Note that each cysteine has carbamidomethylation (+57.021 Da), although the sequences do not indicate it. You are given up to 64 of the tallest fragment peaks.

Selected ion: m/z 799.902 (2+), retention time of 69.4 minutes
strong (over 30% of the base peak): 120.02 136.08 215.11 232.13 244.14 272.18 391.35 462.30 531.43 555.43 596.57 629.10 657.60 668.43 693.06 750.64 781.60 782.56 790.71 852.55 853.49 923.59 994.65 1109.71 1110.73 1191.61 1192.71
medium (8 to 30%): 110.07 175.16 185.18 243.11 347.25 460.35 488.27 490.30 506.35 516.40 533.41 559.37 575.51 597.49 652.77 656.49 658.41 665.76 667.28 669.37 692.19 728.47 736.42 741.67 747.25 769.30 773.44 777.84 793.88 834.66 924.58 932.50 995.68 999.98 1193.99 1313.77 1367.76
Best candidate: VDAGFDAAALHALDGR - 0.99
PTMs: none | Formula: C69H107N21O23 | Intensity explained: 63% | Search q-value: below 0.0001 | Protein: Transmembrane protein (TGME49_213910, S8FC61) | Protein positions: 264-279 | Organism: Toxoplasma gondii | Precursor neutral mass: 1597.789 Da | Order not shown by the fragments: none
Ions assigned: 110.07 (immonium H); 120.02 (immonium F); 175.16 (y1); 215.11 (b2); 232.13 (y2); 347.25 (y3); 460.35 (y4); 462.30 (y9++ or a5); 490.30 (b5); 531.43 (y5); 555.43 (y11++); 629.10 (y12++); 657.60 (y13++); 668.43 (y6); 669.37 (y6 iso1); 693.06 (y14++); 741.67 (y15-H2O++); 747.25 (b8); 750.64 (y15++); 781.60 (y7); 782.56 (y7 iso1); 790.71 (precursor-H2O++); 852.55 (y8); 853.49 (y8 iso1); 923.59 (y9); 924.58 (y9 iso1); 994.65 (y10); 995.68 (y10 iso1); 1109.71 (y11); 1110.73 (y11 iso1); 1313.77 (y13); 1367.76 (b14)

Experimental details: Biological source: Toxoplasma gondii. Enzyme: trypsin. Measurements were performed with Orbitrap Eclipse as the instrument. Fragment masses are of low resolution, good to about 0.5 m/z.